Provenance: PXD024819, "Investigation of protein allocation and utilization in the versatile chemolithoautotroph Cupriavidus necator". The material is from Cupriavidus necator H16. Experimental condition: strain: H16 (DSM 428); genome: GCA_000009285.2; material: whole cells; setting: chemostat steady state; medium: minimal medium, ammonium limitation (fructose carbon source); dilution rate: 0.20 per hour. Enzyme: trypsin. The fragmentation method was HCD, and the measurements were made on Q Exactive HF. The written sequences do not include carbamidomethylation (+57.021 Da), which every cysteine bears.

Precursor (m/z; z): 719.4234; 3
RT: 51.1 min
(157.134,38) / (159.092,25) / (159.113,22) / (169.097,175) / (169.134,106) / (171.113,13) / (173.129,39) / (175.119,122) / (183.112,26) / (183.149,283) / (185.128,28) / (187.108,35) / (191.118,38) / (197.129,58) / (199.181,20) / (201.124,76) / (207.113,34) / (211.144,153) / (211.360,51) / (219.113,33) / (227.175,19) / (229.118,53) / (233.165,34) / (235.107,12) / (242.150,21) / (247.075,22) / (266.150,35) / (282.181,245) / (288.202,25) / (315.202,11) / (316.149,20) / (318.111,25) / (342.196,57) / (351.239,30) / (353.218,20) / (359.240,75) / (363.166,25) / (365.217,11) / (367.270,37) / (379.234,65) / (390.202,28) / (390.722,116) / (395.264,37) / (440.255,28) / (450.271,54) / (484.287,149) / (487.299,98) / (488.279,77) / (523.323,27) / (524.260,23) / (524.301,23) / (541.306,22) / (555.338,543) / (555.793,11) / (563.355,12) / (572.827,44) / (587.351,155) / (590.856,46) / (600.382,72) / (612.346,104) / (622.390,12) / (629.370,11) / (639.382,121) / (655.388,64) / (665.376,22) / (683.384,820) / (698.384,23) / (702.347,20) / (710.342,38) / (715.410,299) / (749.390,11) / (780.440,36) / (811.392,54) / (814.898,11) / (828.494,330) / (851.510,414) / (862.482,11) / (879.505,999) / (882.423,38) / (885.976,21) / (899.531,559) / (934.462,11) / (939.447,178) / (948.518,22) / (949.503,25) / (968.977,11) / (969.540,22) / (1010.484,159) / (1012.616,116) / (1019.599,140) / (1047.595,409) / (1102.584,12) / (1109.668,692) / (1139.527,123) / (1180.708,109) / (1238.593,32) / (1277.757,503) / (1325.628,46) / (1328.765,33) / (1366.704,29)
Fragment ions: y1 +R (175.119); y2 +I (288.202); y3 +A (359.240); y4 +E (488.279); y5 +V (587.351); y6 +Q (715.410); y7 +I (828.494); y8 +A (899.531); y8++ (450.271); y9 +I (1012.616); y10 +P (1109.668); y10++ (555.338); y11 +A (1180.708); y11++ (590.856); y12 +P (1277.757); y12++ (639.382); b4 (484.287); b5 +G (541.306); b6 +A (612.346); b7 +A (683.384); b7++ (342.196); b8 +P (780.440); b8++ (390.722); b9 +V (879.505); b9++ (440.255); b11 +PA (1047.595); b11++ (524.301); b12++ +P (572.827); b13++ +I (629.370); b14 +A (1328.765); y6-NH3 (698.384); b7-H2O (665.376); b9-NH3 (862.482); a7 (655.388); a9 (851.510); a11 (1019.599); int. IA-CO (157.134); int. AP (169.097); int. PV-CO (169.134); int. PI-CO (183.149); int. IA (185.128); int. PV (197.129); int. LD-CO (201.124); int. PI (211.144); int. LD (229.118); int. IQ (242.150); int. PAP (266.150); int. API (282.181); int. APIA (353.218); int. APVP (365.217); int. PAPI (379.234); int. PIAI (395.264); int. PIAIQ (523.323); int. PAPIAI (563.355); int. PIAIQV (622.390)
Shortlist:
* RVLDGAAPVPAPIAIQVEAIR (prob. 0.65)
* RVLDGAAPVPAPLAIQVEAIR (prob. 0.35)
Leucine and isoleucine cannot be told apart here.
Precursor neutral mass: 2155.248 Da